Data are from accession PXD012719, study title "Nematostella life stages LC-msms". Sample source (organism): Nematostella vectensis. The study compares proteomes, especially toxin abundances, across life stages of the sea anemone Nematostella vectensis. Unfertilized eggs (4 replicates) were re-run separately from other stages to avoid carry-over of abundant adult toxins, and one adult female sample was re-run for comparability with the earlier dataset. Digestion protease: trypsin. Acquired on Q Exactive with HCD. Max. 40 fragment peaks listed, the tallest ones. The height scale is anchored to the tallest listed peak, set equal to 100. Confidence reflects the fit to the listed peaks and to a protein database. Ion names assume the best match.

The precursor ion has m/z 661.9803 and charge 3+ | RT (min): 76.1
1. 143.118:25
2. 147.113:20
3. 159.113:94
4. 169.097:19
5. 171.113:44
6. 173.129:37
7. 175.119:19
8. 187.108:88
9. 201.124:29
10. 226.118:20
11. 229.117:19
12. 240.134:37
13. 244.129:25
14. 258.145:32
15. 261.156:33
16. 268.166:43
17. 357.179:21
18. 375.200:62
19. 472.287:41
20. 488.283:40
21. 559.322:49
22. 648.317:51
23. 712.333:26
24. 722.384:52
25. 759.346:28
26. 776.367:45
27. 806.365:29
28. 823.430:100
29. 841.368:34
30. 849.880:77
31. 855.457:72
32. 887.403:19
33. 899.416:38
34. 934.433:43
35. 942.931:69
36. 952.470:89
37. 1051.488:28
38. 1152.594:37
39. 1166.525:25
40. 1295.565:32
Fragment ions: 147.11 [y1 +K], 261.16 [y2 +N], 375.20 [y3 +N], 488.28 [y4 +L], 648.32 [y5 +C[Carbamidomethyl]], 776.37 [y6 +Q], 1051.49 [y8 +FQ], 1166.53 [y9 +D], 1295.57 [y10 +E], 712.33 [y11²⁺ +K], 806.37 [y13²⁺ +GM], 849.88 [y14²⁺ +S], 899.42 [y15²⁺ +V], 942.93 [y16²⁺ +S], 187.11 [b2 +VS], 244.13 [y2-NH3], 759.35 [y6-NH3], 887.40 [y7-NH3], 841.37 [y14-NH3²⁺], 169.10 [b2-H2O], 268.17 [b3-H2O], 159.11 [a2], 240.13 [internal KE-H2O], 258.15 [internal KE]
Candidate peptides:
- VSVSGMKEDFQQC[Carbamidomethyl]LNNK [secure]
Molecular formula: C82H134N24O29S2; Precursor mass error: +0.0 ppm; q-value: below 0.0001; Protein match: Cytoplasmic aconitate hydratase (NEMVEDRAFT_v1g93721, A7RU37); Protein positions: 353-369; Species: Nematostella vectensis; Order taken from the database: G5-M6, F10-Q11